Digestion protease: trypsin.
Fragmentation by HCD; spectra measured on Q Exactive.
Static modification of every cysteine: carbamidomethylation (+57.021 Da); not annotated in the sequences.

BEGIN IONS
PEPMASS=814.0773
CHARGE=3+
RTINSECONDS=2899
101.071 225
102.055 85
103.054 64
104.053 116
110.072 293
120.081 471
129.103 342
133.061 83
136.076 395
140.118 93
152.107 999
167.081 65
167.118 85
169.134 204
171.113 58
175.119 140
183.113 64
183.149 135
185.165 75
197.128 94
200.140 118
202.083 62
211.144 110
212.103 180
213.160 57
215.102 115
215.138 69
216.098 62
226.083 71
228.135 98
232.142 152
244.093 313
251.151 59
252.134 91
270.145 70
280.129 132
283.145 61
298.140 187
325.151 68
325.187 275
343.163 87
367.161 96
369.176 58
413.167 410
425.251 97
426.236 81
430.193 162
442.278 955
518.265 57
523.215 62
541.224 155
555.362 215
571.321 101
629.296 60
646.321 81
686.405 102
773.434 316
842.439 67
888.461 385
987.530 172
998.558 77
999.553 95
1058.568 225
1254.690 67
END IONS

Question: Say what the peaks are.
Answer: y1 +R = 175.119, y2 +G = 232.142, y4 +PI = 442.278, y5 +I = 555.362, y6 +M = 686.405, y7 +S = 773.434, y8 +D = 888.461, y9 +V = 987.530, y10 +A = 1058.568, y11 +K(+68.03) = 1254.690, b3 +(-17.03)-QSV = 298.140, b4 +D = 413.167, b5 +Q = 541.224, y4-NH3 = 425.251, b3-H2O = 280.129, b5-H2O = 523.215, a3 = 270.145, internal PV-CO = 169.134, internal AV = 171.113, internal IP-CO = 183.149, internal PV = 197.128, internal VQ-CO = 200.140, internal IP = 211.144, internal VD = 215.102, internal DQ-CO = 216.098, internal VQ = 228.135, internal DQ = 244.093, internal QPV = 325.187, internal VDQ = 343.163, internal PVQT = 426.236, internal SVDQ = 430.193, internal TGYK(+68.03) = 518.265, internal PVQTGY = 646.321, Q immonium = 101.071, M immonium = 104.053, Y immonium = 136.076

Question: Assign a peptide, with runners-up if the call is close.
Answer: (-17.03)-QSVDQPVQTGYK(+68.03)AVDSMIPIGR (confidence 0.99)

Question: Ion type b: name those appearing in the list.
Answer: b3, b4 and b5.